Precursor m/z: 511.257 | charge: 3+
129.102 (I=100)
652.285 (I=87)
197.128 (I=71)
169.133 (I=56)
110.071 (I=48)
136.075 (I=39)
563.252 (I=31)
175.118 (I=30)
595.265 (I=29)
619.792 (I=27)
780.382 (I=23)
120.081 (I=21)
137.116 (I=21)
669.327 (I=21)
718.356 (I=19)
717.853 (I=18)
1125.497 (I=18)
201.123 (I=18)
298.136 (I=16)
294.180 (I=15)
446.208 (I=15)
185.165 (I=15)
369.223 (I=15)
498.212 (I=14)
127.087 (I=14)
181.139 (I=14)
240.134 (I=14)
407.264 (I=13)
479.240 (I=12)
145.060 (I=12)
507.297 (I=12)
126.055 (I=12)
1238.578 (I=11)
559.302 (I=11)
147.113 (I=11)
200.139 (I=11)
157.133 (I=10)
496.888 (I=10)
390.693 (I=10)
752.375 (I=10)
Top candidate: PPVISEEKGPC[Carbamidomethyl]YR
Estimated confidence: 99%
Modified residues: carbamidomethylation on C11
Molecular formula: C67H106N18O21S
Share of listed intensity explained: 62%
Backbone bonds with an ion: 9 of 12
Protein: Latent-transforming growth factor beta-binding protein 1 (LTBP1, Q14766)
Location: 669-681
Organism: Homo sapiens
Residues the ladder does not order: S5-E7, C11-Y12
Interpreted peaks: y1 (175.118); y3 (498.212); y4 (595.265); y4++ (298.136); y5 (652.285); y6 (780.382); y6++ (390.693); y9 (1125.497); y9++ (563.252); y10 (1238.578); y10++ (619.792); y11++ (669.327); y12++ (717.853); b3 (294.180); b4 (407.264); b7 (752.375); y7-H2O++ (446.208); int. PV-CO (169.133); int. PV (197.128); int. IS (201.123); imm(Y) (136.075); y12++ isotope (718.356)

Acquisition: Material from Homo sapiens was analysed. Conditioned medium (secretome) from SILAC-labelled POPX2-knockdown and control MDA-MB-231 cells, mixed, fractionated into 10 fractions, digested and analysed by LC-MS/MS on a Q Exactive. Sample conditions: strain: MDA-MB-231; material: conditioned medium (secretome); method: SILAC, Q Exactive. Note that fragmentation was by HCD.